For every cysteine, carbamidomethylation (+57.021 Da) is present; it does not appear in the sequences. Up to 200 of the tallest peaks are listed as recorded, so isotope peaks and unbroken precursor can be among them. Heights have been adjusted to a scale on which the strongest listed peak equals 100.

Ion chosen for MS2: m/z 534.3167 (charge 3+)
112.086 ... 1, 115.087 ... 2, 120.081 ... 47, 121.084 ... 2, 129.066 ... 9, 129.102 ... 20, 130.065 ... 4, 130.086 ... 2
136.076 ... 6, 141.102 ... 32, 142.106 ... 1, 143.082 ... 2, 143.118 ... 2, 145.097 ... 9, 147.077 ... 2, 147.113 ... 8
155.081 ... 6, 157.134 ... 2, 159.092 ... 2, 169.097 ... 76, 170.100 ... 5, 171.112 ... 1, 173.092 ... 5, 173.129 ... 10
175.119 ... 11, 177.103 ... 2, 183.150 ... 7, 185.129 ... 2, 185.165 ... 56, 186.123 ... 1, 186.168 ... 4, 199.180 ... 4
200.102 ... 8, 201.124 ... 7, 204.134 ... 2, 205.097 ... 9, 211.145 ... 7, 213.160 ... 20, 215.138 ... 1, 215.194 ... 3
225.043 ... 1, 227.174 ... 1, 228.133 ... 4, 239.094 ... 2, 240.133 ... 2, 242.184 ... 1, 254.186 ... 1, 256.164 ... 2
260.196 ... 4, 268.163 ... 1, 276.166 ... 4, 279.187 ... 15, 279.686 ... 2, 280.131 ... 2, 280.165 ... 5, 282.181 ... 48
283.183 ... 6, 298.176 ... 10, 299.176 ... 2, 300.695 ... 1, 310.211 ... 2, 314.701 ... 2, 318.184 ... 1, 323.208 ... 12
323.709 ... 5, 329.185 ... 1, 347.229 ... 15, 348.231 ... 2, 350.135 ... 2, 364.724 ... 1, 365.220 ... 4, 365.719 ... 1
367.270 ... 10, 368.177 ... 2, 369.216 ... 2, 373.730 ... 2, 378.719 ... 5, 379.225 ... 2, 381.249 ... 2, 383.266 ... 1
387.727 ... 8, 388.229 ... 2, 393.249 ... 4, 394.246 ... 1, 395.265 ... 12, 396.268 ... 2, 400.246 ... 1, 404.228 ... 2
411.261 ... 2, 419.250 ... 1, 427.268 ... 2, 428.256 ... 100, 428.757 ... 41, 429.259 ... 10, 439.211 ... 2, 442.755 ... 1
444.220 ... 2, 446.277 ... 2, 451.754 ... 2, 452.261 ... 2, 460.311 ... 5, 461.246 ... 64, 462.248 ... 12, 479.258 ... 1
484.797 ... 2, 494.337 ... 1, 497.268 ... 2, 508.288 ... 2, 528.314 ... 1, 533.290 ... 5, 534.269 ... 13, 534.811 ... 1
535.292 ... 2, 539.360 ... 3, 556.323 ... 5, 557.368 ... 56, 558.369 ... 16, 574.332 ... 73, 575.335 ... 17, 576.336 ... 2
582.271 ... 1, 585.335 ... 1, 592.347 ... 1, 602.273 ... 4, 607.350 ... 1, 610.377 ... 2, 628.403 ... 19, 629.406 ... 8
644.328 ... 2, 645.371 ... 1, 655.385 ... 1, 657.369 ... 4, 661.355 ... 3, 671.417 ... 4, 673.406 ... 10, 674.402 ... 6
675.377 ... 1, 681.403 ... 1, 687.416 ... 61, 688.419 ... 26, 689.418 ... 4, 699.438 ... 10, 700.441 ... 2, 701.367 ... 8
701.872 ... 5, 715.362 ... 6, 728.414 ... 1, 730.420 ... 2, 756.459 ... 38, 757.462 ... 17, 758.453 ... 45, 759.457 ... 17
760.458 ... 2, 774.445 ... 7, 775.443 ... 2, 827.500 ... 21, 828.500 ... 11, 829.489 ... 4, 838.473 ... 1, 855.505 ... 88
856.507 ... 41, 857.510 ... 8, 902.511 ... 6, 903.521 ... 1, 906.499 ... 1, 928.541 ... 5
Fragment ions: y1 +K 147.113 | y2 +L 260.196 | y3 +S 347.229 | y4 +L 460.311 | y5 +P 557.368 | y5++ 279.187 | y6 +A 628.403 | y6++ 314.701 | y7 +A 699.438 | y8 +G 756.459 | y9 +A 827.500 | y10 +T 928.541 | b2 +FG 205.097 | b3 +L 318.184 | b4 +K 446.277 | b5 +Q 574.332 | b6 +V 673.406 | b7 +T 774.445 | b7++ 387.727 | b9 +AG 902.511 | b9++ 451.754 | y1-H2O 129.102 | y1-NH3 130.086 | y2-H2O 242.184 | y5-H2O 539.360 | b5-H2O 556.323 | b6-H2O 655.385 | b7-H2O++ 378.719 | b9-H2O++ 442.755 | a2 177.103 | parent-H2O+++ 528.314 | int. AGA 200.102 | int. AAP 240.133 | int. PLS-H2O 280.165 | int. APL 282.181 | int. PLS 298.176 | int. PLSL 411.261 | int. GLKQ 427.268 | immonium F 120.081 | immonium F isotope 121.084 | y5++ isotope 279.686 | int. APL isotope 283.183 | int. PLS isotope 299.176 | y3 isotope 348.231 | b7-H2O++ isotope 379.225 | b7++ isotope 388.229 | y5 isotope 558.369 | b5 isotope 575.335 | b5 2nd isotope 576.336 | y6 isotope 629.406 | y7 isotope 700.441 | y8 isotope 757.462 | b7 isotope 775.443 | y9 isotope 828.500 | b9 isotope 903.521
Call: FGLKQVTAGAAPLSLK (0.99)
Protein: Chaperonin GroEL 1 (groEL1, Q0RRL9) | Species: Frankia alni | Measured neutral mass: 1599.928 Da | Order not fixed by the main ion series: F1-G2
Further peaks fit a co-eluting peptide: VLPALLGQTR (2+), giving y1 175.119 | b2 213.160 | y2 276.166 | b3 310.211 | b4 381.249 | y4 461.246 | y6 687.416 | y7 758.453 | y8 855.505

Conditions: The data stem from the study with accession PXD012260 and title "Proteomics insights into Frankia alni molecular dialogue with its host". The sample was obtained from Frankia alni ACN14a. Sample conditions: strain: ACN14a. Protein cleavage by trypsin. The experiment used Q Exactive as its mass spectrometer.